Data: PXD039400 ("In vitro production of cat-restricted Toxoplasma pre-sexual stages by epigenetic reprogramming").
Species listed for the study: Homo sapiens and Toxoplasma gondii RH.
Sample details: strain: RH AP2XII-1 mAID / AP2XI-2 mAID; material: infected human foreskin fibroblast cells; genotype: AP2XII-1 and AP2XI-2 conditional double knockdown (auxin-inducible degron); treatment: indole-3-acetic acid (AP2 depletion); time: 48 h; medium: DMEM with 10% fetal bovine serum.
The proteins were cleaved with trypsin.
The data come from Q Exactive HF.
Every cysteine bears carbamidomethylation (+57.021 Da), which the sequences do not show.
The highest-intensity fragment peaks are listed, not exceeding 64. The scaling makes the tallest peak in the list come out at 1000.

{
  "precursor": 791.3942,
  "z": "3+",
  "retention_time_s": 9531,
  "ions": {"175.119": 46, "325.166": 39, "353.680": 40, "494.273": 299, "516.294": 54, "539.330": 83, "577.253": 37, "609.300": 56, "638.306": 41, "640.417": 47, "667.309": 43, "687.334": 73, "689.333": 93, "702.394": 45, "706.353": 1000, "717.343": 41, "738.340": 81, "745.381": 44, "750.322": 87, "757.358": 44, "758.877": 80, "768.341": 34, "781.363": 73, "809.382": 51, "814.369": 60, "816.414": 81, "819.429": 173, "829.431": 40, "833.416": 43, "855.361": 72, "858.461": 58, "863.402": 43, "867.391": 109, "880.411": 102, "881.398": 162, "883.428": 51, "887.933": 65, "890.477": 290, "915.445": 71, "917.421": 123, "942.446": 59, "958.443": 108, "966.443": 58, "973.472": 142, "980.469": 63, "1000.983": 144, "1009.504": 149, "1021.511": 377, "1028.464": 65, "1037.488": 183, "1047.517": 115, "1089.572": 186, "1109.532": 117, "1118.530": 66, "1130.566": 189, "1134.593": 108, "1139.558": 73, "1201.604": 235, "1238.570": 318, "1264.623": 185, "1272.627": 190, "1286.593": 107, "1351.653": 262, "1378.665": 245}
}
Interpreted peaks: y(1)+ +R = 175.119, y(4)+ +GVY = 494.273, y(5)+ +D = 609.300, y(6)+ +P = 706.353, y(6)++ = 353.680, y(7)+ +I = 819.429, y(8)+ +A = 890.477, y(9)+ +M = 1021.511, y(10)+ +L = 1134.593, y(12)+ +DE = 1378.665, y(18)++ = 1000.983, b(11)+ = 1109.532, b(12)+ +E = 1238.570, b(13)+ +L = 1351.653, y(6)-NH3+ = 689.333, y(17)-H2O++ = 942.446
Call: GSQVVEVGTHDELMAIPDGVYR [very strong]
Modifications: none
Chemical formula: C102H162N28O35S
Bond coverage: 11 of 21
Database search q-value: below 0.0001
Taxon: Toxoplasma gondii
Neutral mass: 2371.161 Da